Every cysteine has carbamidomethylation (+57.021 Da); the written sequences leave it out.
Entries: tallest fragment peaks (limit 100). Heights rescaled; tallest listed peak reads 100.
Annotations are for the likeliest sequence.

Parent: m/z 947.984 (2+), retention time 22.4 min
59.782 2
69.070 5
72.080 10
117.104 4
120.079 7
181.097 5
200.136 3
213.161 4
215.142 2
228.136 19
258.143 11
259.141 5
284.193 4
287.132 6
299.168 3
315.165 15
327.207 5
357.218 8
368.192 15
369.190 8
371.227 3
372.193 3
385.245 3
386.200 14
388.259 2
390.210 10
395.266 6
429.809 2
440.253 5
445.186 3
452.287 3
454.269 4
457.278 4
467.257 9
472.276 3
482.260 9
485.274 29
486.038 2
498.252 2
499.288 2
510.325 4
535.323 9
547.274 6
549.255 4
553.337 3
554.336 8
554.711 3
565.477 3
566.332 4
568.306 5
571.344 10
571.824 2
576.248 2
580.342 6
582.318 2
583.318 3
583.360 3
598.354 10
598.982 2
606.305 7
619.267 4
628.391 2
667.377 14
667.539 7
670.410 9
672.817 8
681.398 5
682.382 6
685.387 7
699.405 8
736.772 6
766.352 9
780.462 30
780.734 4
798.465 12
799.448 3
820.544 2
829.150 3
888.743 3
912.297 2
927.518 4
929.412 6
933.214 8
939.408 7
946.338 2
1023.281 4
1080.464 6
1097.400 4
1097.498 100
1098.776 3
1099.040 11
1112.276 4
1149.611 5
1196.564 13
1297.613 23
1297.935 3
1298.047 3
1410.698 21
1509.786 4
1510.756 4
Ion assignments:
- y3, 390.210
- y6, 766.352
- y7, 929.412
- y9, 1097.498
- y9++, 549.255
- y10, 1196.564
- y11, 1297.613
- y12, 1410.698
- y13, 1509.786
- b2, 228.136
- b3, 315.165
- b4, 386.200
- b5, 485.274
- b6, 598.354
- b7, 699.405
- b8, 798.465
- y3-H2O, 372.193
- y9-NH3, 1080.464
- b4-H2O, 368.192
- b5-H2O, 467.257
- b6-H2O, 580.342
- b7-H2O, 681.398
- b7-NH3, 682.382
- b8-H2O, 780.462
- a2, 200.136
- a5, 457.278
- int VI, 213.161
- int SAV, 258.143
- int QSA, 287.132
- int SAVI, 371.227
- int AVIT, 385.245
- imm. V, 72.080
- imm. F, 120.079
Best candidate: VQSAVITVPAYFNDSQR [very high]
Modifications: none
Elemental formula: C84H131N23O27
Monoisotopic mass: 1893.9585 Da
Intensity explained: 58%
Source protein: Heat shock-related 70 kDa protein 2 (HSPA2, A0A3Q2HZW1)
Precursor neutral mass: 1893.953 Da

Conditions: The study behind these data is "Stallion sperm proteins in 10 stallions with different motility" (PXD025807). The sample material stems from Equus caballus. The sample: material: spermatozoa; method: reversed-phase UHPLC, positive ESI, Q-TOF, auto MS/MS, label-free. Enzyme: trypsin. How were the ions fragmented? By CID.